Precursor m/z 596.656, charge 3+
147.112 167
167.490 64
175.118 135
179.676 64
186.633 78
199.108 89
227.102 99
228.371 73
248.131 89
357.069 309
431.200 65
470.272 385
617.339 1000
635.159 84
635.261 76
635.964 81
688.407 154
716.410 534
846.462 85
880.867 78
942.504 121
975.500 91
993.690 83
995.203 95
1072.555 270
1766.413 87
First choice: VRVDFVPEIQEISEK [probable]
Calculated mass: 1786.9465 Da
Explained intensity: 64%
Protein: DNA mismatch repair proteins mutS family domain-containing protein (msh-2, Q9TXR4)
Species: Caenorhabditis elegans
Annotation:
ion	m/z
y(1)	147.112
y(7)	846.462
y(8)	975.500
y(9)	1072.555
b(4)	470.272
b(5)	617.339
b(6)	716.410
b(8)	942.504
internal PE-CO	199.108
internal PE	227.102

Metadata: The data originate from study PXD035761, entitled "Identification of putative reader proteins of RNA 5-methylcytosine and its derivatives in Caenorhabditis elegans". Origin (species): Caenorhabditis elegans. Recorded for this sample: material: whole worm lysate, RNA bait pulldown; time: gravid adult; medium: NGM plates with E. coli HB101. The proteins underwent trypsin digestion. Data acquired on Q Exactive. The peak lists were processed by MaxQuant, which moves fragments of known charge to their 1+ m/z.